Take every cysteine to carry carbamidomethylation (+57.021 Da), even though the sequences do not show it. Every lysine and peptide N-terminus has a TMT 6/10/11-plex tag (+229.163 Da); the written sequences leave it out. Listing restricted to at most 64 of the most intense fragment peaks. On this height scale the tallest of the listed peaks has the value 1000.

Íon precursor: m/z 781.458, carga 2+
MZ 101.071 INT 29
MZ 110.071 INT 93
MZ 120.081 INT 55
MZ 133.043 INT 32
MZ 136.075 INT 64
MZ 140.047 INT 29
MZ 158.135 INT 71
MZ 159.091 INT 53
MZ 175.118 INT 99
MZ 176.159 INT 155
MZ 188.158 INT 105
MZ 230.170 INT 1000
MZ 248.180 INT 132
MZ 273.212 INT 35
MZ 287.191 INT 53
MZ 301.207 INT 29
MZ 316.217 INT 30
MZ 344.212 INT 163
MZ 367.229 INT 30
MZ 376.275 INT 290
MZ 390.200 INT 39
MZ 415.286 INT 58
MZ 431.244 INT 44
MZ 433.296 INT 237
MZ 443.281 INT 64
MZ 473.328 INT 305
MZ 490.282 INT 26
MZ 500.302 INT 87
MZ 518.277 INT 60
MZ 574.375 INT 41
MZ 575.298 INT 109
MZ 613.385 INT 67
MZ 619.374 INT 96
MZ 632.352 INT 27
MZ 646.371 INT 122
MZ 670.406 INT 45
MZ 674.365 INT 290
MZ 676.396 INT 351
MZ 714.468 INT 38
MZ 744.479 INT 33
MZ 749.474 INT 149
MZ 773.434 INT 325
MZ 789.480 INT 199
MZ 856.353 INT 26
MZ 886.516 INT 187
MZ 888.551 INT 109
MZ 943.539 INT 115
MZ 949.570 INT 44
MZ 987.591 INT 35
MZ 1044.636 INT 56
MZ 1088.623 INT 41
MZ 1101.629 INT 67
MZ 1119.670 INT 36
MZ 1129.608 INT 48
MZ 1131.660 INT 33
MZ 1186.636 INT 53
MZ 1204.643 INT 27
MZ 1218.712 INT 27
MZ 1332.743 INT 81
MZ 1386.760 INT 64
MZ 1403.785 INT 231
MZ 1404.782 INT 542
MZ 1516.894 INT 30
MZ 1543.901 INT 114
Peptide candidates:
#1 GGSSGVVIGWGK: 0.99
Mods: only the fixed ones
Calculated monoisotopic mass: 1560.9030 Da
Share of listed intensity explained: 57%
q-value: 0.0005
Protein match: Peptidase S1 domain-containing protein (NEMVEDRAFT_v1g163196, A7RVK2)
Protein positions: 101-112
Species: Nematostella vectensis
Neutral mass: 1560.901 Da
Residues the ladder does not order: none
Peak assignments: 230.170: intact tag | 676.396: y4+ | 773.434: b7+ | 376.275: y1+ | 674.365: b6+ | 433.296: y2+ | 789.480: y5+ | 886.516: b8+ | 344.212: b2+ | 646.371: a6+ | 943.539: b9+ | 575.298: b5+ | 888.551: y6+ | 619.374: y3+ | 1101.629: a10+ | 518.277: b4+ | 415.286: y2-H2O+ | 1044.636: y8+ | 1186.636: b11+ | 159.091: immonium W | 287.191: b1+ | 1129.608: b10+ | 431.244: b3+ | 1131.660: y9+ | 316.217: a2+ | 490.282: a4+

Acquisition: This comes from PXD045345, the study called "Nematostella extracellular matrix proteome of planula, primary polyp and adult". The biological source of the sample is Nematostella vectensis. Experimental condition: material: decellularized mesoglea (extracellular matrix). For digestion, trypsin was used. Run on Q Exactive.